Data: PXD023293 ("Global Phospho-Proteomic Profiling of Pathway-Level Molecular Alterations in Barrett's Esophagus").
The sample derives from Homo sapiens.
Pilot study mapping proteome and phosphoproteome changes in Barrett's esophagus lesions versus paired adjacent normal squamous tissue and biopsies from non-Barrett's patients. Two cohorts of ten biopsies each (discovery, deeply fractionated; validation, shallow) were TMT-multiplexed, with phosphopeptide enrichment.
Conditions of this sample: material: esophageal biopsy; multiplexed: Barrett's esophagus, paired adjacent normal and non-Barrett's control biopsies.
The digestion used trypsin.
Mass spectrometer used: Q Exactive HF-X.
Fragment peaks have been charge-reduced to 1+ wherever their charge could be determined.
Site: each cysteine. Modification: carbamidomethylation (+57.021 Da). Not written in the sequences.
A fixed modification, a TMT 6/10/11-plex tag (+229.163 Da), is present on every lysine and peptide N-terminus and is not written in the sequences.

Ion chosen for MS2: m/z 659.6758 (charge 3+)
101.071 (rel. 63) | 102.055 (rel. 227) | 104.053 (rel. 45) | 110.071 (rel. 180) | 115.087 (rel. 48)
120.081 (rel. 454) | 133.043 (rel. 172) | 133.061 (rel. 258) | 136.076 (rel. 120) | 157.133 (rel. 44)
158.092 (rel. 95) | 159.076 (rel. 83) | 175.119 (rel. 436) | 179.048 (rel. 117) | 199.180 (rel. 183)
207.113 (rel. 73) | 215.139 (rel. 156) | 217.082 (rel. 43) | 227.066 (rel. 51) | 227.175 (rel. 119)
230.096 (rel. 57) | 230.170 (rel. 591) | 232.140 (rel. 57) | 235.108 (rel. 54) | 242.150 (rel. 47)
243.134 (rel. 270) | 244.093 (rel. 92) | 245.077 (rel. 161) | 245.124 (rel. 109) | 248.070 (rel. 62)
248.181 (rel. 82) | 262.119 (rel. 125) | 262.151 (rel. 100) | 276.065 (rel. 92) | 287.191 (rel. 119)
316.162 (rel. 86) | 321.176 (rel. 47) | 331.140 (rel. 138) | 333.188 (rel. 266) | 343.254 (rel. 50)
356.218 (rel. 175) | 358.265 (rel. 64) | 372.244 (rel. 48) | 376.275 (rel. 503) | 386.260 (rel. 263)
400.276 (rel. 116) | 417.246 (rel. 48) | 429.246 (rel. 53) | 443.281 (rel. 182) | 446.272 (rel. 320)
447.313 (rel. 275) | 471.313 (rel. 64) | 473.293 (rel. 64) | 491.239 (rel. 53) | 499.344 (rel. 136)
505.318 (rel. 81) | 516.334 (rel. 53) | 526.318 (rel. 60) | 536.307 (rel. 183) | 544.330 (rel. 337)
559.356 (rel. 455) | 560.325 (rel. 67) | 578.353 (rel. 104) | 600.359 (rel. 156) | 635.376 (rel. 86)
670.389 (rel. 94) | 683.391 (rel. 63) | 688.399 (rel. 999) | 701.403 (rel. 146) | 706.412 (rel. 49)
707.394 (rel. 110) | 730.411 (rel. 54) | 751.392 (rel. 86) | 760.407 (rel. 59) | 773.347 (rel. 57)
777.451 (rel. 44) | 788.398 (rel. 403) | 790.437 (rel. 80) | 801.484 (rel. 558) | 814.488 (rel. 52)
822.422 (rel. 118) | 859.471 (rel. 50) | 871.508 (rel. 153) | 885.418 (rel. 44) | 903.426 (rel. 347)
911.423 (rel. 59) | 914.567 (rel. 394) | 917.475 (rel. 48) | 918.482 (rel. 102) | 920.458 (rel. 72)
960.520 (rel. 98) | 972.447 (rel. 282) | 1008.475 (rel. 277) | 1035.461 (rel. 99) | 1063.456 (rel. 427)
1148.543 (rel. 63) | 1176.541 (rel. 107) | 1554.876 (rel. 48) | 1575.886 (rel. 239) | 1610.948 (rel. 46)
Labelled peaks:
y(1): 175.119
y(2): 262.151
y(3): 333.188
y(4): 446.272
y(5): 559.356
y(6): 688.399
y(7): 801.484
y(8): 914.567
b(1): 287.191
b(2): 386.260
b(3): 443.281
b(4): 544.330
b(6): 788.398
b(7): 903.426
b(8): 1063.456
b(9): 1176.541
y(1)-NH3: 158.092
y(2)-NH3: 245.124
y(3)-NH3: 316.162
y(4)-NH3: 429.246
y(6)-H2O: 670.389
b(4)-H2O: 526.318
b(7)-H2O: 885.418
a(2): 358.265
a(4): 516.334
a(6): 760.407
a(8): 1035.461
a(9): 1148.543
internal-GT: 159.076
internal-LI-CO: 199.180
internal-IE-CO: 215.139
internal-TD: 217.082
internal-DE-H2O: 227.066
internal-LI: 227.175
internal-IE: 243.134
internal-DE: 245.077
internal-N[Deamidated]C-CO: 248.070
internal-N[Deamidated]C: 276.065
internal-LIE: 356.218
E immonium: 102.055
C(cam) immonium: 133.043
tag ion: 230.170
Possible identities:
- GVGTDEN[Deamidated]CLIEILASR 99%
Chemical formula: C80[13C]4H142N21[15N]O30S | Matched intensity: 58% | Bond coverage: 14 of 15 | From protein: Annexin A10 (ANXA10, Q9UJ72) | Location: 104-119 | Protein's organism: Homo sapiens | Measured neutral mass: 1976.006 Da | Order not shown by the fragments: D5-E6